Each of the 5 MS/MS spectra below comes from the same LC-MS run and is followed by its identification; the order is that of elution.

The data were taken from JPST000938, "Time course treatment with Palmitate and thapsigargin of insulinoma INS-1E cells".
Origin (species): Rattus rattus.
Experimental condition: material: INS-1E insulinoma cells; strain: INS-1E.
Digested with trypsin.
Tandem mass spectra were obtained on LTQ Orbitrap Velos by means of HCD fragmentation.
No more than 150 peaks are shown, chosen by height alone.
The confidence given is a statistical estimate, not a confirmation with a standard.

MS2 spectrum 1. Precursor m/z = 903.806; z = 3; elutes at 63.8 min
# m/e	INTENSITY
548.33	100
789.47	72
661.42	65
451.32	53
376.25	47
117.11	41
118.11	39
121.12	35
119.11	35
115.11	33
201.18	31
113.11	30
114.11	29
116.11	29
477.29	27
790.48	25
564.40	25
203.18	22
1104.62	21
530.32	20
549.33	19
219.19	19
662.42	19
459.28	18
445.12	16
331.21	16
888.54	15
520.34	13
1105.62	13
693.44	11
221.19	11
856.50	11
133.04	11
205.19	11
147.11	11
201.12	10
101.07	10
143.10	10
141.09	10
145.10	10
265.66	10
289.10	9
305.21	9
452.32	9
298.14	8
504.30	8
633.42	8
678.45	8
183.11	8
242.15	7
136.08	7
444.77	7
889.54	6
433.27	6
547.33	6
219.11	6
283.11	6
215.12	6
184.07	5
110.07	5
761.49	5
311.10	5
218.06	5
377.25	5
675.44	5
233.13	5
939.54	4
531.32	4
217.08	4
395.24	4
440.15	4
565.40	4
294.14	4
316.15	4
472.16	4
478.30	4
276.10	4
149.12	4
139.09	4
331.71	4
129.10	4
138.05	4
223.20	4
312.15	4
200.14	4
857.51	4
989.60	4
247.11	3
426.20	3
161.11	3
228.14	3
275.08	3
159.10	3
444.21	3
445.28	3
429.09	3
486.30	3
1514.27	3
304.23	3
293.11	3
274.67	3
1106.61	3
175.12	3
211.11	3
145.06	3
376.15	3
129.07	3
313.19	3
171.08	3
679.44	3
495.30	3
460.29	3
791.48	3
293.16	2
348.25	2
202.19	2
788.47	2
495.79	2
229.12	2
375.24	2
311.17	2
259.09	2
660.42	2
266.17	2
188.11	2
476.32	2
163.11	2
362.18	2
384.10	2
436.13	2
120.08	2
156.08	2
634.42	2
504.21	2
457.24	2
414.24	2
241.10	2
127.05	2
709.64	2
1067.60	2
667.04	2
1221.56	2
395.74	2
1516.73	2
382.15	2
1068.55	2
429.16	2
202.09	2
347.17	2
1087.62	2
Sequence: [iTRAQ8plex]-ATAIQVTDISGGC[Carbamidomethyl]GAM[Oxidation]YEIK[iTRAQ8plex]
P(correct): 0.99
Modifications: an iTRAQ 8-plex tag on the N-terminus, carbamidomethylation on C13, oxidation on M16 and an iTRAQ 8-plex tag on K20
Monoisotopic mass: 2708.3975 Da
Marked peaks:
101.07,immonium Q
113.11,reporter
114.11,reporter
115.11,reporter
116.11,reporter
117.11,reporter
118.11,reporter
119.11,reporter
121.12,reporter
127.05,internal SG-H2O
129.07,internal GA
133.04,immonium C(cam)
136.08,immonium Y
145.06,internal SG
183.11,internal VT-H2O
200.14,internal QV-CO
201.12,internal VT
217.08,internal TD
218.06,internal GC[Carbamidomethyl]
228.14,internal QV
229.12,internal DI
242.15,internal IQ
275.08,internal GGC[Carbamidomethyl]
276.10,internal GAM[Oxidation]
283.11,internal M[Oxidation]Y-CO
289.10,internal C[Carbamidomethyl]GA
293.11,internal YE
298.14,internal VTD-H2O
305.21,whole tag
311.10,internal M[Oxidation]Y
313.19,internal AIQ
316.15,internal VTD
348.25,a1
376.25,b1
377.25,b1 iso1
436.13,internal C[Carbamidomethyl]GAM[Oxidation]
440.15,internal M[Oxidation]YE
444.21,internal QVTD
451.32,y1
452.32,y1 iso1
459.28,b2-H2O
460.29,b2-H2O iso1
477.29,b2
478.30,b2 iso1
520.34,a3
530.32,b3-H2O
531.32,b3-H2O iso1
548.33,b3
549.33,b3 iso1
564.40,y2
565.40,y2 iso1
633.42,a4
634.42,a4 iso1
661.42,b4
662.42,b4 iso1
675.44,y3-H2O
693.44,y3
761.49,a5
789.47,b5
790.48,b5 iso1
791.48,b5 iso2
856.50,y4
857.51,y4 iso1
888.54,b6
889.54,b6 iso1
939.54,y5-CH4SO
989.60,b7
1067.60,y7-CH4SO
1104.62,b8
1105.62,b8 iso1
1106.61,b8 iso2

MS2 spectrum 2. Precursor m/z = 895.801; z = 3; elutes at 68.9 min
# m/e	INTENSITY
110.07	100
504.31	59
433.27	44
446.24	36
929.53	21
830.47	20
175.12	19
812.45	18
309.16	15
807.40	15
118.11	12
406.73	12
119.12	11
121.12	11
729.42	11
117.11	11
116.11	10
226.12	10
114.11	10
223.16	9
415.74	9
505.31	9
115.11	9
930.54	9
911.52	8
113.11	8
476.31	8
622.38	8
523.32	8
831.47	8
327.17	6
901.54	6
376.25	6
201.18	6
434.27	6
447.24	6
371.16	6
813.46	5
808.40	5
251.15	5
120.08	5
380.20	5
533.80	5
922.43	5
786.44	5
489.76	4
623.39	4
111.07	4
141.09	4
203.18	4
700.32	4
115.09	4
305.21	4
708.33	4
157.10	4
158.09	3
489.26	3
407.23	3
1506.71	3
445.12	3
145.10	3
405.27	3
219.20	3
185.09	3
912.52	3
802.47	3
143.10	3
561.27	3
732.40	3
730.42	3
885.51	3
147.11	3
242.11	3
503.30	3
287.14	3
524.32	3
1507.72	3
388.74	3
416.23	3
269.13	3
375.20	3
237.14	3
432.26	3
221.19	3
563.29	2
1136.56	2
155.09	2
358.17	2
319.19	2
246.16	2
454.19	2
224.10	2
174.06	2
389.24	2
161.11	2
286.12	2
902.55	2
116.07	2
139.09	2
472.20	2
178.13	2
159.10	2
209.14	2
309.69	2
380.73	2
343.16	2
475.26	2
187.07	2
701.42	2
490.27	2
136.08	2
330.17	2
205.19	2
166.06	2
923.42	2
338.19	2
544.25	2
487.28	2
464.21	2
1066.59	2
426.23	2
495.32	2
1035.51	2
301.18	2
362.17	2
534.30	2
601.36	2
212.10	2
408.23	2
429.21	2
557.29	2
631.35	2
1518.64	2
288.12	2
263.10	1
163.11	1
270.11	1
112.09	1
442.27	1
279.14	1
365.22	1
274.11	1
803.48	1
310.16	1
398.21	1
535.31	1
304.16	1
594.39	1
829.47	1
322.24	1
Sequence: [iTRAQ8plex]-QAPQTVHLPSGETLDVFDAAER
P(correct): 0.99
Modifications: an iTRAQ 8-plex tag on the N-terminus
Monoisotopic mass: 2684.3713 Da
Marked peaks:
110.07,immonium H
111.07,immonium H iso1
112.09,immonium R-NH3
113.11,reporter
114.11,reporter
115.11,reporter
116.11,reporter
117.11,reporter
118.11,reporter
119.12,reporter
121.12,reporter
157.10,internal PS-CO
158.09,y1-NH3
175.12,y1
185.09,internal PS
187.07,internal GE
209.14,internal VH-CO
223.16,internal HL-CO
224.10,internal PSG-H2O
226.12,internal PQ
237.14,internal VH
242.11,internal PSG
251.15,internal HL
263.10,internal FD
270.11,internal GET-H2O
274.11,internal SGE
287.14,y2-NH3
288.12,internal GET
304.16,y2
305.21,whole tag
309.16,internal PQT-H2O
310.16,internal PQT-H2O iso1
327.17,internal PQT
330.17,internal TLD
338.19,internal TVH
358.17,y3-NH3
362.17,internal DVF
371.16,internal PSGE
375.20,y3
398.21,internal APQT
405.27,a1
426.23,internal PQTV
429.21,y4-NH3
433.27,b1
434.27,b1 iso1
446.24,y4
447.24,y4 iso1
472.20,internal PSGET
475.26,internal LDVF
476.31,a2
487.28,b2-NH3
504.31,b2
505.31,b2 iso1
533.80,b7++
534.30,b7++ iso1
561.27,y5
563.29,internal PQTVH
601.36,b3
701.42,a4
708.33,y6
729.42,b4
730.42,b4 iso1
802.47,a5
803.48,a5 iso1
807.40,y7
808.40,y7 iso1
812.45,b5-H2O
813.46,b5-H2O iso1
830.47,b5
831.47,b5 iso1
901.54,a6
902.55,a6 iso1
911.52,b6-H2O
912.52,b6-H2O iso1
922.43,y8
923.42,y8 iso1
929.53,b6
930.54,b6 iso1
1035.51,y9
1066.59,b7
1136.56,y10
1506.71,y14
1507.72,y14 iso1

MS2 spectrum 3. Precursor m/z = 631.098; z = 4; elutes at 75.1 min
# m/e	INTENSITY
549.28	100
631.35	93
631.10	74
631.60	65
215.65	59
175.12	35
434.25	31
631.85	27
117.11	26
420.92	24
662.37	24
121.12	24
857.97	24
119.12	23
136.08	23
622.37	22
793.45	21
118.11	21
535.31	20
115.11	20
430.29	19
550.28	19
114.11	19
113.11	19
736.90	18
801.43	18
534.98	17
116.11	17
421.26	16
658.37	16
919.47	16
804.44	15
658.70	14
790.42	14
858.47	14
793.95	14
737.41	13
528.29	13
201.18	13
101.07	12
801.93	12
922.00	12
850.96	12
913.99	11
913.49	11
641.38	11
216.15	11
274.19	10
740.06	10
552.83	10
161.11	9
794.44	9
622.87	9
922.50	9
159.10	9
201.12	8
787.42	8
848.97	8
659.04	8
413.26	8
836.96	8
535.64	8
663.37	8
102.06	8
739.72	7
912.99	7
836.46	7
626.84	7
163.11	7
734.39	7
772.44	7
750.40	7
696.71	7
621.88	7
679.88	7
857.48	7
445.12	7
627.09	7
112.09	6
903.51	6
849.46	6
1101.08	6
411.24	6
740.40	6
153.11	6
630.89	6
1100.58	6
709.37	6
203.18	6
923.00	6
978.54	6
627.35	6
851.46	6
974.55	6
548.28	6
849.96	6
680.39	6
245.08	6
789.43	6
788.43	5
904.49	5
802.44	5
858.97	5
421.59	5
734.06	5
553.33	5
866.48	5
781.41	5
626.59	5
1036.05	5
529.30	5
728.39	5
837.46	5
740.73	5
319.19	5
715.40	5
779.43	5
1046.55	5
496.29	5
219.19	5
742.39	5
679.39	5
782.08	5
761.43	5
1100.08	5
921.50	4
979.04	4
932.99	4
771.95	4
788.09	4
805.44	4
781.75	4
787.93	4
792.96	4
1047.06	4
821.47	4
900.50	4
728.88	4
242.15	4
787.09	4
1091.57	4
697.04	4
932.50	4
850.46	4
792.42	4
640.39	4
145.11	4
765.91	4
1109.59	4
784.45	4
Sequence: [iTRAQ8plex]-EDLQELNDRLAVYIDRVR
P(correct): 0.99
Modifications: an iTRAQ 8-plex tag on the N-terminus
Monoisotopic mass: 2520.3603 Da
Marked peaks:
101.07,immonium Q
102.06,immonium E
112.09,immonium R-NH3
113.11,reporter
114.11,reporter
115.11,reporter
116.11,reporter
117.11,reporter
118.11,reporter
119.12,reporter
121.12,reporter
136.08,immonium Y
175.12,y1
215.65,y3++
216.15,y3++ iso1
242.15,internal LQ
274.19,y2
411.24,y6++
413.26,y3-NH3
420.92,y10+++
421.26,y10+++ iso1
421.59,y10+++ iso2
430.29,y3
434.25,b1
496.29,y8++
528.29,y4-NH3
529.30,y4-NH3 iso1
534.98,y13+++
535.31,y13+++ iso1
535.64,y13+++ iso2
548.28,internal YIDR
549.28,b2
550.28,b2 iso1
552.83,y9++
553.33,y9++ iso1
621.88,y10-H2O++
622.37,y10-NH3++
622.87,y10-NH3++ iso1
626.59,precursor-H2O++++
626.84,precursor-NH3++++
627.09,precursor-NH3++++ iso1
627.35,precursor-NH3++++ iso2
631.10,precursor++++
631.35,precursor++++ iso1
631.60,precursor++++ iso2
631.85,precursor++++ iso3
640.39,y5-H2O
641.38,y5-NH3
658.37,y16+++
658.70,y16+++ iso1
659.04,y16+++ iso2
662.37,b3
663.37,b3 iso1
679.39,y11-H2O++
679.88,y11-NH3++
680.39,y11-NH3++ iso1
696.71,y17+++
697.04,y17+++ iso1
709.37,b9++
736.90,y12-NH3++
737.41,y12-NH3++ iso1
765.91,b10++
790.42,b4
792.42,b11-H2O++
792.96,y13-H2O++
793.45,y13-NH3++
793.95,y13-NH3++ iso1
794.44,y13-NH3++ iso2
801.43,b11++
801.93,b11++ iso1
804.44,y6-NH3
805.44,y6-NH3 iso1
821.47,y6
850.96,b12++
851.46,b12++ iso1
857.48,y14-H2O++
857.97,y14-NH3++
858.47,y14-NH3++ iso1
858.97,y14-NH3++ iso2
866.48,y14++
903.51,y7-NH3
919.47,b5
921.50,y15-H2O++
922.00,y15-NH3++
922.50,y15-NH3++ iso1
923.00,y15-NH3++ iso2
932.50,b13++
932.99,b13++ iso1
974.55,y8-NH3
978.54,y16-NH3++
979.04,y16-NH3++ iso1
1036.05,y17-NH3++
1046.55,b15++
1047.06,b15++ iso1

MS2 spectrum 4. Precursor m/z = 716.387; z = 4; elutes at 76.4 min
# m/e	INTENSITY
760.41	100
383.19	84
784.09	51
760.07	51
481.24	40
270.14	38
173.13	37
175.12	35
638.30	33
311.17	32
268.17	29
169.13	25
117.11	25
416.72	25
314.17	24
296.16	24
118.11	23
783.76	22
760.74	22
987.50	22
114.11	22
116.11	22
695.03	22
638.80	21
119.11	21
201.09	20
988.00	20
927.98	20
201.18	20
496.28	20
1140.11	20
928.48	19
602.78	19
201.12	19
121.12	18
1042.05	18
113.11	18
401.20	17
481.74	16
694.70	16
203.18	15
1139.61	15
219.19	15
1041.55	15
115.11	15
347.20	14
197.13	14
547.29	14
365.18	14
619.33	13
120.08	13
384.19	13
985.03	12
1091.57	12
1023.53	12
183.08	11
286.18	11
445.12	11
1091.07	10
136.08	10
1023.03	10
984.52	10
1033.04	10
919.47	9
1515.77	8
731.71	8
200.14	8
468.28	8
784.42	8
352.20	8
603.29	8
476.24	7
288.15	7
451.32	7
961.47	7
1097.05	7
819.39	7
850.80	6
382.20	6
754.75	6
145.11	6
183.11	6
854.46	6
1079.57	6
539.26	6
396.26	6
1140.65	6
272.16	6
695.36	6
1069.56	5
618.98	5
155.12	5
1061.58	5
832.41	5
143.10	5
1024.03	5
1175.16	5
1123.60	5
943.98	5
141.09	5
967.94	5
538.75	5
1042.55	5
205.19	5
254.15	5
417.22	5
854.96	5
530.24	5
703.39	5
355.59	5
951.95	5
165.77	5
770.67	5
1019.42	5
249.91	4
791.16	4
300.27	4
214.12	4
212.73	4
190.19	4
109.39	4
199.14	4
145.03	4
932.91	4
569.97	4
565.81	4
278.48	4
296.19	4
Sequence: [Acetyl]-ASLSLAPVNIFK[iTRAQ8plex]AGADEERAETAR
P(correct): 0.99
Modifications: acetylation on the N-terminus and an iTRAQ 8-plex tag on K12
Monoisotopic mass: 2861.5190 Da
Marked peaks:
113.11,reporter
114.11,reporter
115.11,reporter
116.11,reporter
117.11,reporter
118.11,reporter
119.11,reporter
121.12,reporter
169.13,internal PV-CO
173.13,internal SL-CO
175.12,y1
183.08,b2-H2O
183.11,internal SL-H2O
197.13,internal PV
201.09,b2
201.12,internal SL
214.12,internal VN
254.15,internal SLA-H2O
268.17,internal APV
270.14,internal SLS-H2O
272.16,internal SLA
286.18,a3
288.15,internal SLS
296.16,b3-H2O
311.17,internal PVN
314.17,b3
347.20,y3
352.20,y6++
401.20,b4
416.72,y7++
417.22,y7++ iso1
476.24,y4
481.24,y8++
481.74,y8++ iso1
496.28,b5-H2O
538.75,y9++
547.29,y5
569.97,y13+++
602.78,y11++
603.29,y11++ iso1
618.98,y14+++
638.30,y12++
638.80,y12++ iso1
694.70,y16+++
695.03,y16+++ iso1
695.36,y16+++ iso2
703.39,y6
760.07,y18+++
760.41,y18+++ iso1
760.74,y18+++ iso2
783.76,y19+++
784.09,y19+++ iso1
784.42,y19+++ iso2
832.41,y7
854.46,y13++
854.96,y13++ iso1
919.47,y14-NH3++
927.98,y14++
928.48,y14++ iso1
961.47,y8
984.52,y15++
985.03,y15++ iso1
1033.04,y16-NH3++
1041.55,y16++
1042.05,y16++ iso1
1042.55,y16++ iso2
1091.07,y17++
1091.57,y17++ iso1
1139.61,y18++
1140.11,y18++ iso1

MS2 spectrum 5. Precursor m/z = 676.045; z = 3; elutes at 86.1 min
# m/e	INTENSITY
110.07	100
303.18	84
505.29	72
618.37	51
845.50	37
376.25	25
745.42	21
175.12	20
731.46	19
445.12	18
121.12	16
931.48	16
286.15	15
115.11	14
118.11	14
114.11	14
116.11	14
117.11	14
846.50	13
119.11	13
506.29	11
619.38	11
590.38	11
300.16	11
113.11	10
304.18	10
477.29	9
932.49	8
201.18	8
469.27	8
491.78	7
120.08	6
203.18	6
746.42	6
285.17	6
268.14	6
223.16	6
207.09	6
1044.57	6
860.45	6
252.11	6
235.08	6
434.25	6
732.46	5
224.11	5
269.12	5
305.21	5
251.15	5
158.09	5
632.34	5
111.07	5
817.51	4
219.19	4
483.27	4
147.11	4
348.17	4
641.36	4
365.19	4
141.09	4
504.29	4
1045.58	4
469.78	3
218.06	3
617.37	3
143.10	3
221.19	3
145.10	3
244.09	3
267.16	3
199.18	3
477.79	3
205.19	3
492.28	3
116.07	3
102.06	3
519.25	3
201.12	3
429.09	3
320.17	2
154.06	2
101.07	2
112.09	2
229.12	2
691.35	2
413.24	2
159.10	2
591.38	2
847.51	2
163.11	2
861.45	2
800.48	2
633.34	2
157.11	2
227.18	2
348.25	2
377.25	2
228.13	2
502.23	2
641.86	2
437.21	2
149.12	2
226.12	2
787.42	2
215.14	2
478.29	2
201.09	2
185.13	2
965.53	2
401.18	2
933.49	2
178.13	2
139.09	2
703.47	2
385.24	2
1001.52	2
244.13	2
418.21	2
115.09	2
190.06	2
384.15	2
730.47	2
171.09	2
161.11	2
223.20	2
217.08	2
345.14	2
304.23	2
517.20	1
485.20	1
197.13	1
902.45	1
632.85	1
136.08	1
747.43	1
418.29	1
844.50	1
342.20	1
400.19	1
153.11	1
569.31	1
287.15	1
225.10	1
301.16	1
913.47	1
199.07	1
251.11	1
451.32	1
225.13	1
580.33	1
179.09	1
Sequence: [iTRAQ8plex]-AEIINHLADLLTDQR
P(correct): 0.99
Modifications: an iTRAQ 8-plex tag on the N-terminus
Monoisotopic mass: 2025.1162 Da
Marked peaks:
101.07,immonium Q
102.06,immonium E
110.07,immonium H
111.07,immonium H iso1
112.09,immonium R-NH3
113.11,reporter
114.11,reporter
115.11,reporter
116.11,reporter
117.11,reporter
118.11,reporter
119.11,reporter
121.12,reporter
157.11,y1-H2O
158.09,y1-NH3
175.12,y1
185.13,internal LA
197.13,internal LT-H2O
199.07,internal TD-H2O
199.18,internal II-CO
201.12,internal DL-CO
215.14,internal LT
217.08,internal TD
223.16,internal HL-CO
224.11,internal NH-CO
227.18,internal II
228.13,internal IN
229.12,internal DL
244.09,internal DQ
251.15,internal HL
252.11,internal NH
285.17,y2-H2O
286.15,y2-NH3
287.15,y2-NH3 iso1
300.16,internal LAD
301.16,internal LAD iso1
303.18,y2
304.18,y2 iso1
305.21,whole tag
342.20,internal DLL
345.14,internal TDQ
348.25,a1
365.19,internal INH
376.25,b1
377.25,b1 iso1
400.19,y3-H2O
401.18,y3-NH3
413.24,internal LADL
418.21,y3
437.21,internal HLAD
477.29,a2
478.29,a2 iso1
483.27,b6-NH3++
491.78,b6++
492.28,b6++ iso1
502.23,y4-NH3
505.29,b2
506.29,b2 iso1
519.25,y4
590.38,a3
591.38,a3 iso1
618.37,b3
619.38,b3 iso1
632.34,y5
632.85,b9-NH3++
633.34,b9-NH3++ iso1
641.36,b9++
641.86,b9++ iso1
703.47,a4
731.46,b4
732.46,b4 iso1
745.42,y6
746.42,y6 iso1
747.43,y6 iso2
817.51,a5
845.50,b5
846.50,b5 iso1
847.51,b5 iso2
860.45,y7
861.45,y7 iso1
913.47,y8-H2O
931.48,y8
932.49,y8 iso1
933.49,y8 iso2
965.53,b6-NH3
1044.57,y9
1045.58,y9 iso1